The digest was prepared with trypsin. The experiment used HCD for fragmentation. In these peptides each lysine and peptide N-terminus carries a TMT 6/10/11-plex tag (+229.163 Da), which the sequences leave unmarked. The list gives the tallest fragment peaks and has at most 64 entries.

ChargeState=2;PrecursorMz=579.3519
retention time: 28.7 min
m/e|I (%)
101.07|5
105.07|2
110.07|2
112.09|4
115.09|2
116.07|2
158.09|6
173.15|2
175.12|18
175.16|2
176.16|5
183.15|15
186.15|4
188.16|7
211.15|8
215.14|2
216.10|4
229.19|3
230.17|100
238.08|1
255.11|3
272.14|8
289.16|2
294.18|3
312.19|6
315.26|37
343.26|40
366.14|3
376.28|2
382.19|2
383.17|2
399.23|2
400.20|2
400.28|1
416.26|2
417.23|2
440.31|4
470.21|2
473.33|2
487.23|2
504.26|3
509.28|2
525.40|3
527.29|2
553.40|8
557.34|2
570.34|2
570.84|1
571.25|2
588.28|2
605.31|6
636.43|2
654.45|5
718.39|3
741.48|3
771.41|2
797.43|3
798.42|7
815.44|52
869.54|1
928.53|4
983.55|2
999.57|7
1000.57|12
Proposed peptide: LPITSQNR
Match probability: 0.85
Alternatives: IPITSQNR (0.10)
The I/L forms fit the peaks equally well.
PTMs: only the fixed ones; Formula: C47[13C]4H89N14[15N]O15; Order not shown by the fragments: none
Peaks accounted for (best match):
mz,ion
175.12,y1
289.16,y2
417.23,y3
504.26,y4
605.31,y5
718.39,y6
815.44,y7
343.26,b1
440.31,b2
553.40,b3
654.45,b4
741.48,b5
869.54,b6
158.09,y1-NH3
272.14,y2-NH3
400.20,y3-NH3
487.23,y4-NH3
588.28,y5-NH3
797.43,y7-H2O
798.42,y7-NH3
636.43,b4-H2O
315.26,a1
525.40,a3
570.34,precursor-H2O++
570.84,precursor-NH3++
183.15,internal PI-CO
211.15,internal PI
215.14,internal IT
216.10,internal SQ
294.18,internal PIT-H2O
312.19,internal PIT
399.23,internal PITS
527.29,internal PITSQ
101.07,Imm-Q
112.09,Imm-R-NH3
230.17,whole tag